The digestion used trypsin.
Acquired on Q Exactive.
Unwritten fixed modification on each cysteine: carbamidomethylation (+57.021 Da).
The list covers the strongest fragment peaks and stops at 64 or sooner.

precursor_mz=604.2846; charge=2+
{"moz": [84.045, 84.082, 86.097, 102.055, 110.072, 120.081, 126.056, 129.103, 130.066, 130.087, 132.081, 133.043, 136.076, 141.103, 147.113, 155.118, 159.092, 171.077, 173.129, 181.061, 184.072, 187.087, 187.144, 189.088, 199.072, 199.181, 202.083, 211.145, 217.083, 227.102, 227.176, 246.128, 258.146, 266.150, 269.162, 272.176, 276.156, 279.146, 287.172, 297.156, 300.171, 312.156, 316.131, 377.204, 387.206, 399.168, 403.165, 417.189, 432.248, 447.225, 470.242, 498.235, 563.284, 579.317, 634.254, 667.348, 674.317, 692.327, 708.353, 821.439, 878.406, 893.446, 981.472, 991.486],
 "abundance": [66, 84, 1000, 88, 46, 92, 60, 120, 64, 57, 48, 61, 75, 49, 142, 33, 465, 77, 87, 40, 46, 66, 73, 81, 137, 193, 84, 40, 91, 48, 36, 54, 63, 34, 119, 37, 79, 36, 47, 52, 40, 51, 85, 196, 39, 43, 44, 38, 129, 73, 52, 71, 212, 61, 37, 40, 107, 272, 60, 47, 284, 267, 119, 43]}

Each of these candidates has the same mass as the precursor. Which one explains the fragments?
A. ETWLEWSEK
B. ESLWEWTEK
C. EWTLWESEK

Answer: B

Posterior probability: 99%
Interpreted peaks:
mz,ion
84.045,immonium E-H2O
84.082,immonium K-NH3
86.097,immonium L/I
102.055,a1
129.103,y1-H2O
130.087,y1-NH3
147.113,y1
159.092,immonium W
189.088,a2
199.072,b2-H2O
217.083,b2
258.146,y2-H2O
272.176,int. LW-CO
276.156,y2
300.171,int. LW
312.156,b3-H2O
316.131,int. WE
377.204,y3
387.206,int. SLW
498.235,b4-H2O
563.284,y4
674.317,y5-H2O
692.327,y5
878.406,y6
991.486,y7